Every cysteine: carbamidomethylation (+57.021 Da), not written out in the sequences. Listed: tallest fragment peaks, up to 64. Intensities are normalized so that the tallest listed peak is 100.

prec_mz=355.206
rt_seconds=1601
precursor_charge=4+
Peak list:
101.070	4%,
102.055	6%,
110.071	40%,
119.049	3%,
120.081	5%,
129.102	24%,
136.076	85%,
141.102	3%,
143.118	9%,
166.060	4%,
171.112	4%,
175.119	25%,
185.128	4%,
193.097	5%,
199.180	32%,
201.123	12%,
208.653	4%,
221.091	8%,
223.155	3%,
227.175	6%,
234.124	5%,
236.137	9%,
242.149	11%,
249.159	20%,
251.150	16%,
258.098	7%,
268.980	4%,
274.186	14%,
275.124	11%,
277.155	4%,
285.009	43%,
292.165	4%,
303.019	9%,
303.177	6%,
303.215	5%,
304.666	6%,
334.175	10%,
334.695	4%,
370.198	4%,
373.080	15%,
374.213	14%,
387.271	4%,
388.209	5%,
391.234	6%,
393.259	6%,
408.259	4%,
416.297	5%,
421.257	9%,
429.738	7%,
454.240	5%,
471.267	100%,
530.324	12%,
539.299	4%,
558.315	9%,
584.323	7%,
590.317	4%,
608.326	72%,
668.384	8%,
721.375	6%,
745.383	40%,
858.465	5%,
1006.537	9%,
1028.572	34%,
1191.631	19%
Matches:
1. IIYGILHHPAQR | 99%
Mods: none
Elemental formula: C66H104N20O15
Theoretical neutral mass: 1416.7990 Da
Intensity explained: 70%
Source protein: Uncharacterized protein (SMACR_02856, A0A8S8ZPR3)
Species: Sordaria macrospora
Neutral mass: 1416.795 Da
Residues the ladder does not order: G4-I5
Fragment ions: 101.07 Imm-Q; 110.07 Imm-H; 136.08 Imm-Y; 143.12 internal GI-CO; 171.11 internal GI; 175.12 y(1); 193.10 internal YG-CO; 199.18 a(2); 221.09 internal YG; 223.16 internal LH-CO; 227.18 b(2); 236.14 y(4)++; 249.16 internal IY-CO; 251.15 internal LH; 275.12 internal HH; 277.16 internal IY; 303.18 y(2); 304.67 y(5)++; 334.18 internal IYG; 374.21 y(3); 388.21 internal LHH; 421.26 internal GILH; 429.74 y(7)++; 454.24 y(4)-NH3; 471.27 y(4); 558.32 b(10)++; 608.33 y(5); 745.38 y(6); 858.47 y(7); 1028.57 y(9); 1191.63 y(10)

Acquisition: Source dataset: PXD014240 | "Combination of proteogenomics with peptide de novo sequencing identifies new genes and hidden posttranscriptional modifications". Species sampled: Sordaria macrospora. The sample: strain: R19027 (wild type); genotype: wild type; genome: PRJNA391581; material: mycelium; time: 7 days; medium: BMM liquid medium; method: trypsin digestion, pH 8. Digestion of the proteins employed trypsin.